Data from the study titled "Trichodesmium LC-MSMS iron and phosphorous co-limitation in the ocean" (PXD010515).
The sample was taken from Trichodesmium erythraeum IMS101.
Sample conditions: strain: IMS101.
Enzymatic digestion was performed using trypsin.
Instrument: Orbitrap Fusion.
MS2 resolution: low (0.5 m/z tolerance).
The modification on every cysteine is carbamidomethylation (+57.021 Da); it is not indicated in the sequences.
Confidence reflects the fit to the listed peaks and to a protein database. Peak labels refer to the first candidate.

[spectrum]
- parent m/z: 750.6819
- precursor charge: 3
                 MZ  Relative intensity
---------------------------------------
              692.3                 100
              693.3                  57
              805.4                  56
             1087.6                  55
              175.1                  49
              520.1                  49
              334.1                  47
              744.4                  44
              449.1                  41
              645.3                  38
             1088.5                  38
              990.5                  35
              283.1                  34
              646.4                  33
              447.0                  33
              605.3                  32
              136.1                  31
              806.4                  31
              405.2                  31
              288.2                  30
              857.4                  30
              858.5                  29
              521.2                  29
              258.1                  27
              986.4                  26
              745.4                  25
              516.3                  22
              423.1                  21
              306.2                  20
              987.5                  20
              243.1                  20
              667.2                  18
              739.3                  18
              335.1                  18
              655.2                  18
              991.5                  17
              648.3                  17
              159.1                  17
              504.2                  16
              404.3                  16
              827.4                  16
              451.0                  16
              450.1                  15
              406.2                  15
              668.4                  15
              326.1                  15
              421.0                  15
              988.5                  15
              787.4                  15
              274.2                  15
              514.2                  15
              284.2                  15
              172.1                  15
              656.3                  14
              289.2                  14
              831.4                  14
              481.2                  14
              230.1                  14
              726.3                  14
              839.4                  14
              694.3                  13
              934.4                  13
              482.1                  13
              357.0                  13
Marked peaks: 175.1 y1+ +R; 288.2 y2+ +I; 504.2 y4+ +SE; 605.3 y5+ +T; 692.3 y6+ +S; 805.4 y7+ +L; 990.5 y9+ +GQ; 1087.6 y10+ +P; 334.1 b2+ +FW; 481.2 b3+ +F; 787.4 y7-H2O+; 306.2 a2+; 136.1 imm(Y); 159.1 imm(W); 693.3 y6+ isotope; 806.4 y7+ isotope; 991.5 y9+ isotope; 1088.5 y10+ isotope
Ranking: {"FWFPCFDYPGQLSTSEIR": "99%"}
Calculated mass: 2249.0252 Da
Precursor error: -0.6 ppm
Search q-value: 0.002
Precursor neutral mass: 2249.024 Da